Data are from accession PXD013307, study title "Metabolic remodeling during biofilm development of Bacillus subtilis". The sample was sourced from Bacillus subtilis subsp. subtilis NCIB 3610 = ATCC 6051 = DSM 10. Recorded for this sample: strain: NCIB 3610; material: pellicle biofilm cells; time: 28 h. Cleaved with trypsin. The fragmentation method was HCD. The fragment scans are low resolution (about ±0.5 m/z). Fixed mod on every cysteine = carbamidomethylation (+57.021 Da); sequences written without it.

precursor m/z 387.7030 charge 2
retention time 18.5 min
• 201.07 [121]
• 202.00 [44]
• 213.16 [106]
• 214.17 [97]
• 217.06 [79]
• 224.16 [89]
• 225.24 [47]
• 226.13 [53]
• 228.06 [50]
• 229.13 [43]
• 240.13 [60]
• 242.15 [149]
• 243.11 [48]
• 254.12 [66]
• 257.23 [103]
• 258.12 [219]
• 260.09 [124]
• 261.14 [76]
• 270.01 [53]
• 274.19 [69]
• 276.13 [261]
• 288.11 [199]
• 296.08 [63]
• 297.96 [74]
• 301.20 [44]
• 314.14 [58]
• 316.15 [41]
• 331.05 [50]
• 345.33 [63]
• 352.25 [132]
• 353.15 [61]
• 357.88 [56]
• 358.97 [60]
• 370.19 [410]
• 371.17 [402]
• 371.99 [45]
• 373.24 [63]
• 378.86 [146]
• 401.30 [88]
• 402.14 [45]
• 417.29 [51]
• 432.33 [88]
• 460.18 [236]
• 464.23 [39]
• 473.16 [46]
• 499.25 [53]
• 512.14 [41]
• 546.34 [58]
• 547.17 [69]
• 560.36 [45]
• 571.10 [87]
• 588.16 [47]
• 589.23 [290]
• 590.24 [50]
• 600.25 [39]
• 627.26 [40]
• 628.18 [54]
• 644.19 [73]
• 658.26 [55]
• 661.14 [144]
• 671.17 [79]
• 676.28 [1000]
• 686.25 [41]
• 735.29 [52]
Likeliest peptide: ISSNPEK (0.85)
Theoretical neutral mass: 773.3919 Da; Precursor mass error: -0.6 ppm; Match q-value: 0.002; Source protein: Nicotinate phosphoribosyltransferase (pncB, O32090); Residues: 350-356; Protein's organism: Bacillus subtilis
Annotated peaks: 276.13 = y2; 258.12 = y2-18; 288.11 = b3; 378.86 = p-18(2+); 661.14 = y6; 260.09 = a3; 201.07 = b2; 373.24 = y3; 628.18 = b6; 499.25 = b5